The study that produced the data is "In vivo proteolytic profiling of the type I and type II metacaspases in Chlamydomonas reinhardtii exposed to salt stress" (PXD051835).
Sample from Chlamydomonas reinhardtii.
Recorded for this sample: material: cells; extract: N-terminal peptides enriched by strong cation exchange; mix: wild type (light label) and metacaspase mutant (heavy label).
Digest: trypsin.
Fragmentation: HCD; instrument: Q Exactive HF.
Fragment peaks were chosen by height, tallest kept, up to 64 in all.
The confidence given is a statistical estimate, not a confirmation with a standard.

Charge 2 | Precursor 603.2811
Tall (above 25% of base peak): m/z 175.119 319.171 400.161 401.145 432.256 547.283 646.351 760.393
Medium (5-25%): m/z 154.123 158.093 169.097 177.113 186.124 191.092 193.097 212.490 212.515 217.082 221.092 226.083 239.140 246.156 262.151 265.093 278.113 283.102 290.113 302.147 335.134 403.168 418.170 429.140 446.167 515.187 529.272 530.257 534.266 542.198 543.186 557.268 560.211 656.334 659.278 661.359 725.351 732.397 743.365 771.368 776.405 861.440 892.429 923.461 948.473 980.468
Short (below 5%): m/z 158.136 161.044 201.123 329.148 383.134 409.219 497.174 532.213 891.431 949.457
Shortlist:
* [-17.0265]-QNGYNVDLGSR, probability 0.99
Share of listed intensity explained: 66% | From protein: Uncharacterized protein (CHLRE_09g386550v5, A8J1B8) | Species: Chlamydomonas reinhardtii
What each peak is: y1-NH3 at 158.09; y1 at 175.12; internal GY-CO at 193.10; internal GY at 221.09; b2 at 226.08; y2 at 262.15; b3-H2O at 265.09; internal YN at 278.11; b3 at 283.10; y3-NH3 at 302.15; y3 at 319.17; internal NVD at 329.15; internal NGY at 335.13; a4 at 418.17; b4-NH3 at 429.14; y4 at 432.26; b4 at 446.17; y5-H2O at 529.27; y5-NH3 at 530.26; a5 at 532.21; b5-H2O at 542.20; b5-NH3 at 543.19; y5 at 547.28; b5 at 560.21; y6 at 646.35; b6 at 659.28; y7-NH3 at 743.37; y7 at 760.39; y8 at 923.46